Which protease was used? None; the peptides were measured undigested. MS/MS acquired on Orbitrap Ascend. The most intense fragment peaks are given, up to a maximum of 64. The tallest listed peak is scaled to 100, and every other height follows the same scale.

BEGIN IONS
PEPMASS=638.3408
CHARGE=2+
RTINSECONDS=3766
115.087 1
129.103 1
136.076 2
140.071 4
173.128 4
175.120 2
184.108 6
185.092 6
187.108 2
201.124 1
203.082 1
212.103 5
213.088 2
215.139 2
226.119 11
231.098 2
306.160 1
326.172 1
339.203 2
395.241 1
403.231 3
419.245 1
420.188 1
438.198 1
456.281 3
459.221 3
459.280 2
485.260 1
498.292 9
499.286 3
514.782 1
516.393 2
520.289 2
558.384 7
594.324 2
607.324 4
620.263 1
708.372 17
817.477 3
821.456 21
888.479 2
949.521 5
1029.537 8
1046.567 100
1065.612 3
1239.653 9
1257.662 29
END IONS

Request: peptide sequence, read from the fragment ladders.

With a charge of 2+, the precursor at m/z 638.3408 amounts to 1274.667 Da as a neutral molecule.

y ions: C-terminus first, starting mass water plus a proton (19.018):
y1 175.120: +156.102 = R
y2 306.160: +131.040 = M
y3 419.245: +113.085 = L/I
y4 520.289: +101.044 = T
y5 607.324: +87.035 = S
y6 708.372: +101.048 = T
y7 821.456: +113.084 = L/I
y8 949.521: +128.065 = Q
y9 1046.567: +97.046 = P
Delta mass, final y ion to intact peptide (MH+): 229.11 = perhaps Q + T (order unknown)

That gives {229.11}PQLTSTLMR; these steps do not settle the rest. Any L could be I.

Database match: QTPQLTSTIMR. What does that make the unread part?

QT accounts for the 229.11 gap (calc. 229.106).
Total: 1274.665 Da calculated, 1274.667 Da from the precursor.

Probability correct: 0.99
Annotation: 175.120 y1+; 212.103 b2-H2O+; 213.088 b2-NH3+; 215.139 LT internal; 226.119 PQ internal; 306.160 y2+; 339.203 PQL internal; 419.245 y3+; 438.198 b4-NH3+; 514.782 y9-H2O++; 520.289 y4+; 607.324 y5+; 708.372 y6+; 821.456 y7+; 949.521 y8+; 1029.537 y9-NH3+; 1046.567 y9+